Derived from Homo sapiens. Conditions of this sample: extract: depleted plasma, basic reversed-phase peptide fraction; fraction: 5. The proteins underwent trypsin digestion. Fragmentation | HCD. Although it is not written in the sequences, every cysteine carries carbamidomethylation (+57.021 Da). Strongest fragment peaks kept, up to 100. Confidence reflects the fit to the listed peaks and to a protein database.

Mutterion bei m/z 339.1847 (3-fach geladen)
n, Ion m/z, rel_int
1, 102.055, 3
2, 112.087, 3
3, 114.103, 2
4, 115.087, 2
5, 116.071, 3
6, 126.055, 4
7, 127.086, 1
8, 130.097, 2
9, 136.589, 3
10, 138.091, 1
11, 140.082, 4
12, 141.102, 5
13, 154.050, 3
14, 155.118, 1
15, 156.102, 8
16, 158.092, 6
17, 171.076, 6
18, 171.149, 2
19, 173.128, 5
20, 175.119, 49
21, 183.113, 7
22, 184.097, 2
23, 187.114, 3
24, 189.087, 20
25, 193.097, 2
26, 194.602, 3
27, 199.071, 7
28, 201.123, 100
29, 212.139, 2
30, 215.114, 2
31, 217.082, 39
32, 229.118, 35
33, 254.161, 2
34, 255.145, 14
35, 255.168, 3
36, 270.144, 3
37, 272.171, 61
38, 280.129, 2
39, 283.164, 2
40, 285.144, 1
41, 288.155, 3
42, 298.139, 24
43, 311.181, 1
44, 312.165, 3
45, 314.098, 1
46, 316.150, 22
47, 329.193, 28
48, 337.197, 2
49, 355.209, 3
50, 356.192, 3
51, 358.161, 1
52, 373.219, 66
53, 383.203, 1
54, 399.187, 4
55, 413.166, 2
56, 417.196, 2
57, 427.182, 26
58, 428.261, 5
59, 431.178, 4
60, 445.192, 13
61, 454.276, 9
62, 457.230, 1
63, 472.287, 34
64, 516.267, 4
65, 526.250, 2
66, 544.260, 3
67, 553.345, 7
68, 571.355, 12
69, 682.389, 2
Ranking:
* DISEVVTPR: 99%
Chemical formula: C43H74N12O16
Precursor error: -2.3 ppm
Share of listed intensity explained: 82%
From protein: Complement factor B (CFB, P00751)
Residues: 671-679
Measured neutral mass: 1014.532 Da
Order taken from the database: D1-I2
Fragment assignments: 102.055 [Imm-E]; 112.087 [Imm-R-NH3]; 136.589 [y2^2+]; 158.092 [y1-NH3]; 175.119 [y1]; 187.114 [y3^2+]; 189.087 [internal SE-CO]; 199.071 [internal SE-H2O]; 201.123 [a2]; 217.082 [internal SE]; 229.118 [b2]; 254.161 [y2-H2O]; 255.145 [y2-NH3]; 272.171 [y2]; 288.155 [a3]; 298.139 [b3-H2O]; 316.150 [b3]; 355.209 [y3-H2O]; 356.192 [y3-NH3]; 373.219 [y3]; 417.196 [a4]; 427.182 [b4-H2O]; 445.192 [b4]; 454.276 [y4-H2O]; 472.287 [y4]; 516.267 [a5]; 526.250 [b5-H2O]; 544.260 [b5]; 553.345 [y5-H2O]; 571.355 [y5]; 682.389 [y6-H2O]